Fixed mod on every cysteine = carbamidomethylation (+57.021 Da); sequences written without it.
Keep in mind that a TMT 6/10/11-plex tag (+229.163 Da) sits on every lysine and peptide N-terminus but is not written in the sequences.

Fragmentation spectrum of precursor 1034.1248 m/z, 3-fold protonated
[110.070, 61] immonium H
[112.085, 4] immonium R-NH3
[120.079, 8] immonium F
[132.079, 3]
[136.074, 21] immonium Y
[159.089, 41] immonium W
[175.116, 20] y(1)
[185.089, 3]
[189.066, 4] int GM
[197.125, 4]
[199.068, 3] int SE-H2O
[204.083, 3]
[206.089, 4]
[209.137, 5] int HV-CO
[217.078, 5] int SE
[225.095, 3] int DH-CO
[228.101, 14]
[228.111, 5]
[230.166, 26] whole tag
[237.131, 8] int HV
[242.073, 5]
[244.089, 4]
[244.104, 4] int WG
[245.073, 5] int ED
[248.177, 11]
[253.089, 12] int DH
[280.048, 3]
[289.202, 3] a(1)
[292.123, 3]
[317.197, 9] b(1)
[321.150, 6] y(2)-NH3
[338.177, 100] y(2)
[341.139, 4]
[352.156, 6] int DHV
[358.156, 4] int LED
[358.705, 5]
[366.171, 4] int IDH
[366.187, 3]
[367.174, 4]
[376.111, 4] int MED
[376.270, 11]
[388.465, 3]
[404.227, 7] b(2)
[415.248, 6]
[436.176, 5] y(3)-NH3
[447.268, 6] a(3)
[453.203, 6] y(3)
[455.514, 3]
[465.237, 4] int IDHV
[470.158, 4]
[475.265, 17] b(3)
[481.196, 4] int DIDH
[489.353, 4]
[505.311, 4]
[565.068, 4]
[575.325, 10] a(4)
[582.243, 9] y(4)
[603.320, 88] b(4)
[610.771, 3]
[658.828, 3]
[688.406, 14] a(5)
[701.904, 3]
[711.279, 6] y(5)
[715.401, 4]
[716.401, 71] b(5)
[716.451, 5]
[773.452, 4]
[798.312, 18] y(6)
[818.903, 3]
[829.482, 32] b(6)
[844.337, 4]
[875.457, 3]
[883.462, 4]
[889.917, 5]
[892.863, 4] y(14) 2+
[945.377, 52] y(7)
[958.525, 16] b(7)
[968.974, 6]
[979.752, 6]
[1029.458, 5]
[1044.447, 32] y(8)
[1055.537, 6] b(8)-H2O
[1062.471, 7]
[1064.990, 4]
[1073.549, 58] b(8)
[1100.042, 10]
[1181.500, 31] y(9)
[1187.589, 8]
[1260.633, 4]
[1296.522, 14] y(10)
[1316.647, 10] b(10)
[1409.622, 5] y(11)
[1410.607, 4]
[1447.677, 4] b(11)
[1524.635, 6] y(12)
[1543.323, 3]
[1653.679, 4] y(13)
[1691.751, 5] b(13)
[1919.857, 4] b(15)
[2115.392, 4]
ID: SSAQLLEDWGMEDIDHVFSEEDYR
Reliability: 99%
Theoretical neutral mass: 3099.3971 Da
Mass error: -14.3 ppm
Bonds covered: 22 of 23
Organism: Mus musculus
Order not shown by the fragments: W9-G10

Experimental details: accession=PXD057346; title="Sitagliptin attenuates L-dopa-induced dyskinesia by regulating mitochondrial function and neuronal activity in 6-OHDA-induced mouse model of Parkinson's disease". The analysed material came from Mus musculus. Sample details: run type: fraction series; material: striatum; mixed conditions: vehicle + L-dopa and sitagliptin + L-dopa; fraction: fraction 07. Digestion protease: trypsin. Run on Orbitrap Exploris 240, fragmented with HCD.